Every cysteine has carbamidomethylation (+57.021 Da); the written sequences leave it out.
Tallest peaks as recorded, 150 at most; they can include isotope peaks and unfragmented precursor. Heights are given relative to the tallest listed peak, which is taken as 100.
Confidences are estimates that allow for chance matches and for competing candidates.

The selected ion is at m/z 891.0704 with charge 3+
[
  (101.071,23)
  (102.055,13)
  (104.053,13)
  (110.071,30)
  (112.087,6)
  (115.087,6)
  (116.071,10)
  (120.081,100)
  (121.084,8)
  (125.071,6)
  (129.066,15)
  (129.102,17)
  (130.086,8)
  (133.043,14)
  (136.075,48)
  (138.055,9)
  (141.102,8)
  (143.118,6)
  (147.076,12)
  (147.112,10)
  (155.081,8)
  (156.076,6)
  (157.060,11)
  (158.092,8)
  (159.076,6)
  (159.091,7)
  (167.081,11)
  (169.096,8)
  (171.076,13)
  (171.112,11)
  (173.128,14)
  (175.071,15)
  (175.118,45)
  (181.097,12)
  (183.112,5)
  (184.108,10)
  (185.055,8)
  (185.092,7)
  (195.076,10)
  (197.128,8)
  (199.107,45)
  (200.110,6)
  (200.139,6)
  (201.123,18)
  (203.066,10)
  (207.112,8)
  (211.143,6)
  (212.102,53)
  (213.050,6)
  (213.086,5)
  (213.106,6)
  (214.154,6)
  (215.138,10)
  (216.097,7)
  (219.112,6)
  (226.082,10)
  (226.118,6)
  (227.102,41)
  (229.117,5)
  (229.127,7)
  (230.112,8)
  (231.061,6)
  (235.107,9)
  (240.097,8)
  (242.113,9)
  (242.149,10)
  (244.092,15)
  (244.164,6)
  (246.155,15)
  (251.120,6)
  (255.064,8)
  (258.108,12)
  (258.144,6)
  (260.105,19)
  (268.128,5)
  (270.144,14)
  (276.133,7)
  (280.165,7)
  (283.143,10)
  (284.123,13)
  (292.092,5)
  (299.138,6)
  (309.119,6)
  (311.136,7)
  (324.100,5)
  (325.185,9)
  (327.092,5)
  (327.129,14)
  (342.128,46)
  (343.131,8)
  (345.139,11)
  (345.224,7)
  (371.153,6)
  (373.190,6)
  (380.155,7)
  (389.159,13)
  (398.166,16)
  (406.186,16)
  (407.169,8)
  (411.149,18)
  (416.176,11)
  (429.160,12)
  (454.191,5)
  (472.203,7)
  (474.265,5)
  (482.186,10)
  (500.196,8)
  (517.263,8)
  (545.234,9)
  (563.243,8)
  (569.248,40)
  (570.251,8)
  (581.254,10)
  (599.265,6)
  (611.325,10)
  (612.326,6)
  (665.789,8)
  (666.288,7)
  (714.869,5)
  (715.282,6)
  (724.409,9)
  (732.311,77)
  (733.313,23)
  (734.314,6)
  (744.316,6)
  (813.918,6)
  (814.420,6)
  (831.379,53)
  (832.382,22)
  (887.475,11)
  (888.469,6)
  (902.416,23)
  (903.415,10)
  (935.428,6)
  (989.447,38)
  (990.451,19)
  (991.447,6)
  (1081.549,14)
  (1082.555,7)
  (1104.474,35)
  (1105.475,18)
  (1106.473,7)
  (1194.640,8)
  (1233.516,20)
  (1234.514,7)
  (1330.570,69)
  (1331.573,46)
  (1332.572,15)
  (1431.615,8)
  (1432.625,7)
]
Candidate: SSSTAFMQLSSLTPEDSAVYYCAR
Confidence: 99%
Monoisotopic mass: 2670.1942 Da
Precursor error: -1.8 ppm
Explained intensity: 66%
Cleavages seen: 14 of 23
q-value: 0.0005
Precursor neutral mass: 2670.189 Da
Residues whose order the peaks leave open: S3-F6, M7-L12
Assignments: 120.081 -> immonium F | 732.311 -> y5 | 1330.570 -> y11 | 831.379 -> y6 | 136.075 -> immonium Y | 342.128 -> PED internal | 1331.573 -> y11 13C | 175.118 -> y1 | 199.107 -> TP internal | 227.102 -> PE internal | 569.248 -> y4 | 989.447 -> y8 | 1104.474 -> y9 | 101.071 -> immonium Q | 902.416 -> y7 | 733.313 -> y5 13C | 832.382 -> y6 13C | 1233.516 -> y10 | 990.451 -> y8 13C | 260.105 -> MQ internal | 1105.475 -> y9 13C | 201.123 -> LS internal | 406.186 -> y3 | 246.155 -> y2 | 244.092 -> b3-H2O | 1332.572 -> y11 13C2 | 175.071 -> b2 | 173.128 -> LS-CO internal | 133.043 -> immonium C(cam) | 104.053 -> immonium M | 389.159 -> y3-NH3 | 102.055 -> immonium E | 429.160 -> PEDS internal | 147.076 -> a2 | 181.097 -> TP-H2O internal | 171.112 -> AV internal | 416.176 -> b5-H2O | 157.060 -> b2-H2O | 345.139 -> b4-H2O | 581.254 -> b6 | 203.066 -> DS internal | 215.138 -> LT internal | 903.415 -> y7 13C | 242.149 -> QL internal | 570.251 -> y4 13C | 185.055 -> DS-H2O internal | 500.196 -> PEDSA internal | 121.084 -> immonium F 13C | 197.128 -> LT-H2O internal | 665.789 -> y11 2+ | 158.092 -> y1-NH3 | 563.243 -> b6-H2O | 1431.615 -> y12 | 343.131 -> PED internal 13C | 1234.514 -> y10 13C | 1106.473 -> y9 13C2 | 1432.625 -> y12 13C | 229.127 -> y2-NH3 | 666.288 -> y11 2+ 13C | 214.154 -> QL-CO internal | 991.447 -> y8 13C2 | 935.428 -> b9-H2O | 734.314 -> y5 13C2 | 143.118 -> AV-CO internal | 159.076 -> SA internal | 219.112 -> AF internal | 258.144 -> SAV internal | 715.282 -> y5-NH3 | 112.087 -> immonium R-NH3 | 200.110 -> TP internal 13C | 373.190 -> MQL internal | 599.265 -> PEDSAV internal | 183.112 -> LS-H2O internal | 324.100 -> YC internal

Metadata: Organism of origin: Rattus norvegicus. Digestion protease: trypsin.